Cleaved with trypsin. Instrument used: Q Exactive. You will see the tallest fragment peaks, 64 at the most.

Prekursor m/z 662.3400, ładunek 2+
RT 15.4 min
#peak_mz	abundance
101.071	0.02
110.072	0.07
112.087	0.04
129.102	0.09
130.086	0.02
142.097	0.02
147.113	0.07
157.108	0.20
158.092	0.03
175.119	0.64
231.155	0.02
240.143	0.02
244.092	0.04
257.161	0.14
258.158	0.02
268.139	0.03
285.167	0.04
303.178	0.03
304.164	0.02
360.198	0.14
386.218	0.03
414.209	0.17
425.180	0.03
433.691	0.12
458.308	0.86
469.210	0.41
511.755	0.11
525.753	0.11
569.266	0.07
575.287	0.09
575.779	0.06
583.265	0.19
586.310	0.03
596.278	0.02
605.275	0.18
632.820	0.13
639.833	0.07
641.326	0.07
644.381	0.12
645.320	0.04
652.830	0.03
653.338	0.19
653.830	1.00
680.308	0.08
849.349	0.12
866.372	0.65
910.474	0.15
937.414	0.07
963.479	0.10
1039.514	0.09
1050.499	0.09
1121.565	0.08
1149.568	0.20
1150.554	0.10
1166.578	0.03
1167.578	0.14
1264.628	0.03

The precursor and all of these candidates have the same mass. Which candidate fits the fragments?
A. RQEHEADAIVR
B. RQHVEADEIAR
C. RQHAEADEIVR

Option A: RQEHEADAIVR. Looking at matched b and y ions, we get 16 for A, 6 for B and 10 for C.

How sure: secure, 99%
Marked peaks:
Imm-Q: 101.071
Imm-H: 110.072
Imm-R-NH3: 112.087
y1-H2O: 157.108
y1-NH3: 158.092
y1: 175.119
y2-NH3: 257.161
b2-NH3: 268.139
b2: 285.167
a3: 386.218
b3: 414.209
b7-NH3++: 425.180
b7++: 433.691
y4: 458.308
b8++: 469.210
b9++: 525.753
b10++: 575.287
y10-NH3++: 575.779
precursor-H2O++: 653.338
precursor-NH3++: 653.830
b5: 680.308
b7-NH3: 849.349
b7: 866.372
y8: 910.474
b8: 937.414
y9: 1039.514
b9: 1050.499
a10: 1121.565
b10: 1149.568
y10-NH3: 1150.554
y10: 1167.578